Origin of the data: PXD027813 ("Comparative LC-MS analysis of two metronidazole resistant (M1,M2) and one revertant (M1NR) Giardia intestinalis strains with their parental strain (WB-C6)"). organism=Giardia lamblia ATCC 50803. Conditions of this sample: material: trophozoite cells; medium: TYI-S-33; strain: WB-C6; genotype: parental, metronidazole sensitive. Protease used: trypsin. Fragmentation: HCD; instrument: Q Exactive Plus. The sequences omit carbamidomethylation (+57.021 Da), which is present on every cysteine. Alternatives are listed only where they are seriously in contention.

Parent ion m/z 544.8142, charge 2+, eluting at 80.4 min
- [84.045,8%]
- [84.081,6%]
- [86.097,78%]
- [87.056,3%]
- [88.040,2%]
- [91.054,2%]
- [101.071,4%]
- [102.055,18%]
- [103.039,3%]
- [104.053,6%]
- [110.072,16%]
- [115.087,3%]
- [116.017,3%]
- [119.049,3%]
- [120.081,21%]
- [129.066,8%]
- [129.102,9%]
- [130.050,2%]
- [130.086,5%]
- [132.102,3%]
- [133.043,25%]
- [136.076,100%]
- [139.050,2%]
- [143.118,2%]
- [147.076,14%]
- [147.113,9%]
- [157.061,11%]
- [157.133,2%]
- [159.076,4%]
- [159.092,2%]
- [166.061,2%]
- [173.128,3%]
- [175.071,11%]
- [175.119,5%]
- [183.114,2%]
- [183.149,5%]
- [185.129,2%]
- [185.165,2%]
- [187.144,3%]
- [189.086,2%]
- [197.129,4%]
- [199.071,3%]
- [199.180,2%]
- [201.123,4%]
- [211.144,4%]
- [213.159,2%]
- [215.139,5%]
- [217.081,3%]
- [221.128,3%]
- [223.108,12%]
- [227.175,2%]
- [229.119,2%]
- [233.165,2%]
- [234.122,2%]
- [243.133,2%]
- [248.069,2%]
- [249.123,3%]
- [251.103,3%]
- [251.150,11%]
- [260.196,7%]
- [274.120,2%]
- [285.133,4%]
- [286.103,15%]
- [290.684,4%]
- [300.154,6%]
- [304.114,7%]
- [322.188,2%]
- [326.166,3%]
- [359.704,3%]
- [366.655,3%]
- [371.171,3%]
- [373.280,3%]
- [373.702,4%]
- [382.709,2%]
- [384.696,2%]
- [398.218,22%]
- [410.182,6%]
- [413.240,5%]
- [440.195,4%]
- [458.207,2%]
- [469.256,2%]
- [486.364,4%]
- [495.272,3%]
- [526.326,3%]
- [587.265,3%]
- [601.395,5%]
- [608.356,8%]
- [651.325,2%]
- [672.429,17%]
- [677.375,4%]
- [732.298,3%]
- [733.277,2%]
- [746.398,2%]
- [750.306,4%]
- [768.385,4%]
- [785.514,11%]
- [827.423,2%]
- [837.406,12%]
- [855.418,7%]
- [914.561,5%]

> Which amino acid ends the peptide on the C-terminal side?
The residue is lysine (K).

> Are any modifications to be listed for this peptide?
No, none.

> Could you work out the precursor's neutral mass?
1087.614 Da, i.e. (m/z − 1.00728) × 2.

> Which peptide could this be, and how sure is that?
SSEIADLLLK
Est. probability: 99%
Other possibilities: nothing close

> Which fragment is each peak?
y1 +K	147.113
y2 +L	260.196
y3 +L	373.280
y4 +L	486.364
y5 +D	601.395
y6 +A	672.429
y7 +I	785.514
y8 +E	914.561
b2 +SS	175.071
b3 +E	304.114
y1-H2O	129.102
y1-NH3	130.086
b2-H2O	157.061
b3-H2O	286.103
a2	147.076
internal IAD	300.154
internal IADL	413.240
Imm-E-H2O	84.045
Imm-K-NH3	84.081
Imm-L/I	86.097
Imm-D	88.040
Imm-E	102.055